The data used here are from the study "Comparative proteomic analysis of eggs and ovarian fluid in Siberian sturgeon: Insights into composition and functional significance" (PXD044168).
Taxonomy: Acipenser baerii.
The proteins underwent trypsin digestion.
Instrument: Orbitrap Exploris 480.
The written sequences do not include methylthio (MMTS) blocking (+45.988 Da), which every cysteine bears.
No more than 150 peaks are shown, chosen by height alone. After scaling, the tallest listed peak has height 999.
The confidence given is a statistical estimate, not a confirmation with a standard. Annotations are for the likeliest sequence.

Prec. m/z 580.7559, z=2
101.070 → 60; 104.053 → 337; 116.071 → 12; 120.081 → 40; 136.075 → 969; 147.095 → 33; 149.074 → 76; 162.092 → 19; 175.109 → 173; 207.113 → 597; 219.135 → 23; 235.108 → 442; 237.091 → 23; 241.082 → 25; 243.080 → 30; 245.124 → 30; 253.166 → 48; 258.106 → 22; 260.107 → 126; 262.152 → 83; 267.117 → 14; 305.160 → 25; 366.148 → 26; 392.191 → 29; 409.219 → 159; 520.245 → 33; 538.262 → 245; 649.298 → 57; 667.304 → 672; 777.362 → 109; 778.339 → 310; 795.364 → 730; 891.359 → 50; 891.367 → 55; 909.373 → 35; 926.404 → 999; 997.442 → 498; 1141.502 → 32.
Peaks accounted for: 926.404 y7, 136.075 Imm-Y, 795.364 y6, 667.304 y5, 207.113 a2, 997.442 y8, 235.108 b2, 104.053 Imm-M, 778.339 y6-NH3, 538.262 y4, 409.219 y3, 260.107 internal MQ, 262.152 y2, 101.070 Imm-Q, 649.298 y5-H2O, 120.081 Imm-F, 909.373 y7-NH3, 245.124 y2-NH3, 392.191 y3-NH3, 366.148 b3, 258.106 internal QE
Rank 1: YAMQEEFSR - almost certain
Chemical formula: C50H73N13O17S
Calculated mass: 1159.4968 Da
Mass error: +0.4 ppm
Intensity explained: 89%
Bond coverage: 7 of 8
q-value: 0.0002
Observed mass: 1159.497 Da
Order not shown by the fragments: S8-R9